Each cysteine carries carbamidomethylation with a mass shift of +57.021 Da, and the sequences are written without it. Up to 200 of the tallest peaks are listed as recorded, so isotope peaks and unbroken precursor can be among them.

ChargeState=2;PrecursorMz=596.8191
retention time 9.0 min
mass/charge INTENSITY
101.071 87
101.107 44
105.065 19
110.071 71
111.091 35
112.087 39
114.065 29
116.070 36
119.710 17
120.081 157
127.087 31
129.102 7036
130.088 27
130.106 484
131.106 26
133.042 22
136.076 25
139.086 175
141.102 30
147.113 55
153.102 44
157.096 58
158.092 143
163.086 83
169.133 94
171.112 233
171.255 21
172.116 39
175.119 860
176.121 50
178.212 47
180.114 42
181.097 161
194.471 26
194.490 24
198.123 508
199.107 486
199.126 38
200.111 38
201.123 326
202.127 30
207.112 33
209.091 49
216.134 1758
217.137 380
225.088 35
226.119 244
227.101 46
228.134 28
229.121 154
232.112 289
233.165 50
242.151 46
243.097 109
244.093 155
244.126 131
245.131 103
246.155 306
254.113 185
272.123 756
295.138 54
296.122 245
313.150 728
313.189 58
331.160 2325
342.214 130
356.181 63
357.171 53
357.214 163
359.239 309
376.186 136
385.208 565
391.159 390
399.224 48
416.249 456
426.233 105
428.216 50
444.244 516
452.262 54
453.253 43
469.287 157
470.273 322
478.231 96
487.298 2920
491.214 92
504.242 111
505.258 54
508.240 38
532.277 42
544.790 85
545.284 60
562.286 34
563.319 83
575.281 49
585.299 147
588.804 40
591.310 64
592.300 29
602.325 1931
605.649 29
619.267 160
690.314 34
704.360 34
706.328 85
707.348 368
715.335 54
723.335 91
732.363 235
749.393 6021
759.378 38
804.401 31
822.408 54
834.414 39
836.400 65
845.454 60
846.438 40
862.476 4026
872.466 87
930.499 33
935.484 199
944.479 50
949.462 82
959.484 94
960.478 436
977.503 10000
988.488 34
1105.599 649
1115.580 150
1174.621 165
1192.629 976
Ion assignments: 175.12 (y1 +R); 246.16 (y2 +A); 359.24 (y3 +L); 487.30 (y4 +Q); 602.33 (y5 +D); 749.39 (y6 +F); 862.48 (y7 +I); 977.50 (y8 +D); 1105.60 (y9 +K); 216.13 (b2 +SK); 331.16 (b3 +D); 444.24 (b4 +I); 591.31 (b5 +F); 158.09 (y1-NH3); 342.21 (y3-NH3); 469.29 (y4-H2O); 470.27 (y4-NH3); 585.30 (y5-NH3); 732.36 (y6-NH3); 845.45 (y7-NH3); 959.48 (y8-H2O); 960.48 (y8-NH3); 544.79 (y9-NH3++); 198.12 (b2-H2O); 199.11 (b2-NH3); 313.15 (b3-H2O); 426.23 (b4-H2O); 416.25 (a4); 563.32 (a5); 1192.63 (precursor); 242.15 (int. QL); 244.09 (int. DQ); 313.19 (int. QLA); 357.21 (int. KDI); 376.19 (int. DIF); 391.16 (int. FDQ); 428.22 (int. DQLA); 491.21 (int. DIFD); 504.24 (int. IFDQ); 101.07 (imm Q); 101.11 (imm K); 112.09 (imm R-NH3); 120.08 (imm F); 176.12 (y1 13C); 199.13 (b2-H2O 13C); 200.11 (b2-NH3 13C); 217.14 (b2 13C)
Interpretation: SKDIFDQLAR
Certainty: high
Alternative assignments: nothing close
PTMs: none
Theoretical neutral mass: 1191.6248 Da
Intensity explained: 72%
Bonds covered: 9 of 9
Observed mass: 1191.624 Da
Order taken from the database: none

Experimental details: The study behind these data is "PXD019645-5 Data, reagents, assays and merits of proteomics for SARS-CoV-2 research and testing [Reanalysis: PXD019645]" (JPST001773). The protease here was trypsin. The instrument used was Orbitrap Fusion Lumos.